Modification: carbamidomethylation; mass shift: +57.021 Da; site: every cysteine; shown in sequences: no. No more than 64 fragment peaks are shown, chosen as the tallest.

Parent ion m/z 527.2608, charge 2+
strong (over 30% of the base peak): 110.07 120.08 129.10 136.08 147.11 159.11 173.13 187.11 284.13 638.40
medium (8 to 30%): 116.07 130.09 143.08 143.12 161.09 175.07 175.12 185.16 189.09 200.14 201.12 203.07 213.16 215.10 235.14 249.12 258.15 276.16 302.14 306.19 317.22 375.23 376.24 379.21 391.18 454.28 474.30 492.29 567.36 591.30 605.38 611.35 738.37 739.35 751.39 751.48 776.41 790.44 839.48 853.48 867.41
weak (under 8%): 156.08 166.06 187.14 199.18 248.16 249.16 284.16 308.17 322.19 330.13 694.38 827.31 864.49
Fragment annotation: 147.11 y1; 276.16 y2; 391.18 y3; 591.30 y5; 738.37 y6; 867.41 y7; 187.11 b2; 129.10 y1-H2O; 130.09 y1-NH3; 258.15 y2-H2O; 159.11 a2; 120.08 Imm-F
Likeliest peptide: SVEFSLDEK, 0.99
Molecular formula: C46H72N10O18
Calculated mass: 1052.5026 Da
Share of listed intensity explained: 33%
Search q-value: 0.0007
Order not fixed by the main ion series: S1-V2, S5-L6

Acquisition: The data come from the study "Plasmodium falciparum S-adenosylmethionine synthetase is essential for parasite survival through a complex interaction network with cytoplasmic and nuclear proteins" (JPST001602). Sample details: organism: Plasmodium falciparum; strain: NF54; extract: streptavidin pull-down of biotinylated proteins; method: nanoLC-MS/MS Orbitrap Exploris 480 DDA positive mode. Proteins were proteolysed with trypsin. How were the ions fragmented? By HCD.